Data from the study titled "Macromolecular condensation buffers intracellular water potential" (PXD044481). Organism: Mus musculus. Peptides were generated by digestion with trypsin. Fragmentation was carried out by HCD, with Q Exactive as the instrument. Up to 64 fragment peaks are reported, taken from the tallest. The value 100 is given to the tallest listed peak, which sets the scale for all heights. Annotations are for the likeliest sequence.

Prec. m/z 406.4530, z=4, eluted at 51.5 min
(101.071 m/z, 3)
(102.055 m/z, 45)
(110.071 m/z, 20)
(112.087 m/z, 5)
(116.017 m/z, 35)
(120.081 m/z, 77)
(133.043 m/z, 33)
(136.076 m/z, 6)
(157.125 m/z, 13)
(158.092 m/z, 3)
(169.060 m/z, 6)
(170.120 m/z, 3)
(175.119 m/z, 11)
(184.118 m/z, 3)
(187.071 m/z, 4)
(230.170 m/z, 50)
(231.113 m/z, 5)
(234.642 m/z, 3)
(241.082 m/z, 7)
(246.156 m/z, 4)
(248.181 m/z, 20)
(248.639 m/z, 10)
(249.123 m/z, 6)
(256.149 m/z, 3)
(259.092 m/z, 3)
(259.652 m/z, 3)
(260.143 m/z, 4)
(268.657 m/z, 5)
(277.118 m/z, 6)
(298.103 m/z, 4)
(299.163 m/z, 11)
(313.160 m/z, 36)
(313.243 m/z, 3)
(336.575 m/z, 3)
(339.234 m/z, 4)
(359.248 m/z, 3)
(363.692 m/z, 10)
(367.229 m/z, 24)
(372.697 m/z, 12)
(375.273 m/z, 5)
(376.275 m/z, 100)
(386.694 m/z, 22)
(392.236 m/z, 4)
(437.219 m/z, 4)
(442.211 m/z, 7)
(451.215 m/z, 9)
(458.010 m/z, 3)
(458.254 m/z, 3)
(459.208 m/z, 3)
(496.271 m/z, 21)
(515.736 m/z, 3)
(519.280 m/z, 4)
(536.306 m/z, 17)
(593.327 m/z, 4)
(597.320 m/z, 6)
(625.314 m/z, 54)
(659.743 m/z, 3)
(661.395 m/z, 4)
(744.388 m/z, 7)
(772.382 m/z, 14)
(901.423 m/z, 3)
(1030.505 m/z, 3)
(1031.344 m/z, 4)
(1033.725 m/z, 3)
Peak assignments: {"376.275": "y1", "536.306": "y2", "268.657": "y2^2", "593.327": "y3", "367.229": "b1", "184.118": "b1^2", "496.271": "b2", "248.639": "b2^2", "625.314": "b3", "313.160": "b3^2", "772.382": "b4", "386.694": "b4^2", "901.423": "b5", "451.215": "b5^2", "515.736": "b6^2", "359.248": "y1-NH3", "519.280": "y2-NH3", "260.143": "y2-NH3^2", "442.211": "b5-H2O^2", "339.234": "a1", "597.320": "a3", "744.388": "a4", "169.060": "int EG-H2O", "187.071": "int EG", "241.082": "int EE-H2O", "249.123": "int EF-CO", "259.092": "int EE", "277.118": "int EF", "102.055": "imm. E", "110.071": "imm. H", "120.081": "imm. F", "133.043": "imm. C(cam)", "230.170": "tag ion"}
Ranked matches: {"[TMT6plex]-HEEFEEGC[Carbamidomethyl]K[TMT6plex]": 0.99}
PTMs: a TMT 6/10/11-plex tag on the N-terminus, carbamidomethylation on C8 and a TMT 6/10/11-plex tag on K9 | Formula: C64[13C]8H109N15[15N]2O23S | Calculated mass: 1621.7812 Da | Error: +1.0 ppm | Share of listed intensity explained: 75% | Backbone bonds with an ion: 8 of 8 | Protein match: Glyoxalase domain-containing protein 4 (Glod4, Q9CPV4) | Protein positions: 34-42 | Organism: Mus musculus | Neutral mass: 1621.783 Da | Stretches of unproven order: none